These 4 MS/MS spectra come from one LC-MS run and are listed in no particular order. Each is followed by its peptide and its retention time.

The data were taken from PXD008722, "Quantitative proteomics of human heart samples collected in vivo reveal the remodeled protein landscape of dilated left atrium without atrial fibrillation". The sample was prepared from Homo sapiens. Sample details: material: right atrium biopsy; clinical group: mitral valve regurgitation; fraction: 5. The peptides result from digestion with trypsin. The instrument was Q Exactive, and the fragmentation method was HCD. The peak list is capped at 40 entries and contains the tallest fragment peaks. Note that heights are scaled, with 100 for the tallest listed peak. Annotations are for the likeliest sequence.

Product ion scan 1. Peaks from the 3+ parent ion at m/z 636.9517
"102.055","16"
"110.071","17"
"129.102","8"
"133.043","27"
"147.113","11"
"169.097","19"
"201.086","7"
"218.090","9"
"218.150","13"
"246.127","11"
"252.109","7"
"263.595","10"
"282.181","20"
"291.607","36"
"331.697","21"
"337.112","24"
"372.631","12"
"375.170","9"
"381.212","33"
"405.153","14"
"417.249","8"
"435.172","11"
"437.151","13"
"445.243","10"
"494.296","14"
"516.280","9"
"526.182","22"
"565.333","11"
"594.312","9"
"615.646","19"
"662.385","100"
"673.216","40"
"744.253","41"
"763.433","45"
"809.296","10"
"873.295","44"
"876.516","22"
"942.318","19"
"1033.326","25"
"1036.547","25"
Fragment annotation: imm(E) (102.055) | imm(H) (110.071) | y1-H2O (129.102) | imm(C(cam)) (133.043) | y1 (147.113) | int. PA (169.097) | int. AE (201.086) | y2 (218.150) | b2 (252.109) | b4++ (263.595) | int. PAI (282.181) | y6++ (331.697) | b5++ (337.112) | b6++ (372.631) | int. C[Carbamidomethyl]LT (375.170) | y3 (381.212) | b7++ (437.151) | int. PAIY (445.243) | y4 (494.296) | int. PAIYA (516.280) | b4 (526.182) | y5 (565.333) | y6 (662.385) | b5 (673.216) | b6 (744.253) | y7 (763.433) | b7-CH4SO (809.296) | b7 (873.295) | y8 (876.516) | b8 (1033.326) | y9 (1036.547)
Best match: HNNC[Carbamidomethyl]M[Oxidation]AEC[Carbamidomethyl]LTPAIYAK
P(correct): 99%
Elution time: 28.3 minutes

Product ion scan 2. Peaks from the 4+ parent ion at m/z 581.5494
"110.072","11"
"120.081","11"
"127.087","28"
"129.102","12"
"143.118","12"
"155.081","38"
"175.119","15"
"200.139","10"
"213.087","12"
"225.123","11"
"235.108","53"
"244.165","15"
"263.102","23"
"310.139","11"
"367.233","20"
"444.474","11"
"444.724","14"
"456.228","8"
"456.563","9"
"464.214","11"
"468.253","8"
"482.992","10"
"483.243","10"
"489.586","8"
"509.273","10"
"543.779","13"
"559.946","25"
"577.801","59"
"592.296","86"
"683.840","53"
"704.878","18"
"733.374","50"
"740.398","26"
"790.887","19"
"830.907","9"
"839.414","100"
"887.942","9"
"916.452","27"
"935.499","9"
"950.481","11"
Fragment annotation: imm(H) (110.072) | imm(F) (120.081) | int. PG-CO (127.087) | int. PG (155.081) | y1 (175.119) | int. PD (213.087) | b2 (225.123) | int. AY (235.108) | int. PPD (310.139) | y11+++ (456.228) | y11+++ M+1 (456.563) | int. PGPPD (464.214) | y8++ (509.273) | y14+++ (559.946) | y9++ (577.801) | y15+++ (592.296) | y11++ (683.840) | y12++ (733.374) | y13++ (790.887) | y14-NH3++ (830.907) | y14++ (839.414) | y15++ (887.942) | y16++ (916.452)
Best match: [Gln->pyro-Glu]-QLGLPGPPDVPDHAAYHPFRR
P(correct): 99%
Elution time: 44.2 minutes

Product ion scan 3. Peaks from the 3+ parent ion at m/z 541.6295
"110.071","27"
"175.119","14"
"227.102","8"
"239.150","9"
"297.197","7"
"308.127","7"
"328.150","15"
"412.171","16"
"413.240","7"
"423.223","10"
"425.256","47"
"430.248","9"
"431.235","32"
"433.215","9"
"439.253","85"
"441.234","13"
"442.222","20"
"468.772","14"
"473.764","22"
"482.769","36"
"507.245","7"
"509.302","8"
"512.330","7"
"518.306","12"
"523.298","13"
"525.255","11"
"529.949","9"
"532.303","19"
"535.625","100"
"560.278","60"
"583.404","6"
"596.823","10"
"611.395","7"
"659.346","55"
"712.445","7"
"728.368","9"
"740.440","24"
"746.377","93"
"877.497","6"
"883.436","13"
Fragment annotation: imm(H) (110.071) | y1 (175.119) | b2-NH3 (239.150) | b5-H2O++ (297.197) | b7-H2O++ (430.248) | y4 (431.235) | y8-H2O++ (433.215) | b7++ (439.253) | y8++ (442.222) | b8-H2O++ (473.764) | b8++ (482.769) | b4 (512.330) | b9-H2O++ (523.298) | b9++ (532.303) | parent-H2O+++ (535.625) | y5 (560.278) | a5 (583.404) | b10++ (596.823) | b5 (611.395) | y6 (659.346) | a6 (712.445) | y7-H2O (728.368) | b6 (740.440) | y7 (746.377) | b7 (877.497) | y8 (883.436)
Best match: VRQKVEHSVEGAQR
P(correct): 99%
Elution time: 6.3 minutes

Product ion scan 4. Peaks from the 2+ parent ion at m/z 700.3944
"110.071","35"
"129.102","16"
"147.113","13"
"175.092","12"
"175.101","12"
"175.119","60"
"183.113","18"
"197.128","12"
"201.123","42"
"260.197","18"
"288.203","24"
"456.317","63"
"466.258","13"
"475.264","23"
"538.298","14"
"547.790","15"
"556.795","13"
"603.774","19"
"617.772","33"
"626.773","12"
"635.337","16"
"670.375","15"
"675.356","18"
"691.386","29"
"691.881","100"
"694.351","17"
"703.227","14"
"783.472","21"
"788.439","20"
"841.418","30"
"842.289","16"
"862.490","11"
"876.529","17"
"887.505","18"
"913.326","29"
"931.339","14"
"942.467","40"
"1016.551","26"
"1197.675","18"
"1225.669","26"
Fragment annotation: imm(H) (110.071) | y1 (175.119) | y2 (288.203) | b8-H2O++ (466.258) | b8++ (475.264) | y4 (538.298) | b9-H2O++ (547.790) | b9++ (556.795) | y10-NH3++ (635.337) | y5 (675.356) | parent-H2O++ (691.386) | parent-NH3++ (691.881) | y6 (788.439) | b7 (862.490) | y7 (887.505) | y8 (1016.551) | a10 (1197.675) | b10 (1225.669)
Best match: INREVLHSYLR
P(correct): 99%
Elution time: 24.8 minutes